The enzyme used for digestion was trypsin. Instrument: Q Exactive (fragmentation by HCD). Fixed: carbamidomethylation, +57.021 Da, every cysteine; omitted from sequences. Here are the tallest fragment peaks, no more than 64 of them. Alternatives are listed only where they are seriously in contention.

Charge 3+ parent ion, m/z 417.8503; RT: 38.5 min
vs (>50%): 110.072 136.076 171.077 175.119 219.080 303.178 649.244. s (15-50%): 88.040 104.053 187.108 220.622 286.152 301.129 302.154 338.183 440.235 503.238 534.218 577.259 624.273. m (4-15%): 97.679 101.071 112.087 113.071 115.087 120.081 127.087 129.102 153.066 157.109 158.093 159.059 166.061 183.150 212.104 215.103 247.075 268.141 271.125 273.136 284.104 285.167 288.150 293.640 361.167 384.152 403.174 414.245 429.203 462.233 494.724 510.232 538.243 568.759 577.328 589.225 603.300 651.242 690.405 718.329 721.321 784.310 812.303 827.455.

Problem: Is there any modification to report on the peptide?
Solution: None to report.

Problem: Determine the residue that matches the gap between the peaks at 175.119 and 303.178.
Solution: That is a gap of 128.059, so it matches glutamine (Q) (residue mass 128.059).

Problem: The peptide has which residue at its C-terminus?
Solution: Arginine (R)

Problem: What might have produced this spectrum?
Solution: {"DMMRDYHQR": "99%"}

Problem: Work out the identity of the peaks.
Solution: 88.040 = a1; 101.071 = Imm-Q; 104.053 = Imm-M; 110.072 = Imm-H; 112.087 = Imm-R-NH3; 136.076 = Imm-Y; 157.109 = y1-H2O; 158.093 = y1-NH3; 175.119 = y1; 219.080 = a2; 220.622 = y3 2+; 247.075 = b2; 273.136 = internal YH-CO; 285.167 = y2-H2O; 286.152 = y2-NH3; 288.150 = internal MR; 293.640 = y4-NH3 2+; 301.129 = internal YH; 302.154 = y4 2+; 303.178 = y2; 403.174 = internal MRD; 429.203 = y6-NH3 2+; 440.235 = y3; 494.724 = y7-NH3 2+; 503.238 = y7 2+; 534.218 = b4; 568.759 = y8 2+; 603.300 = y4; 649.244 = b5; 718.329 = y5; 784.310 = a6; 812.303 = b6